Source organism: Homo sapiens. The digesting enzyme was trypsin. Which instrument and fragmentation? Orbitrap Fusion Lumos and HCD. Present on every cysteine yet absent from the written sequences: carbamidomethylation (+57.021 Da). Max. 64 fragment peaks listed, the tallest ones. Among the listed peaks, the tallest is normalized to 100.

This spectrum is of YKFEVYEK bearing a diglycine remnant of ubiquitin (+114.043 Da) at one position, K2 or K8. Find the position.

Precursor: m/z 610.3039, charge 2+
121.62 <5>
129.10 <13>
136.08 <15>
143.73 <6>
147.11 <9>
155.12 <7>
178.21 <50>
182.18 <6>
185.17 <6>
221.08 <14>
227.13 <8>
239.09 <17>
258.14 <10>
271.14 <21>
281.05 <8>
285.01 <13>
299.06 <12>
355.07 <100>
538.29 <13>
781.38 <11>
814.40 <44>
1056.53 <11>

The peptide is YK(+114.04)FEVYEK; the site is K2. y(1) at 147.11, y(4) at 538.29 and y(6) at 814.40: consistent with K2, not with K8.

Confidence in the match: secure
Peak identities: {"y(1)-H2O": 129.10, "immonium Y": 136.08, "y(1)": 147.11, "y(2)-H2O": 258.14, "y(4)": 538.29, "b(5)": 781.38, "y(6)": 814.40, "y(7)": 1056.53}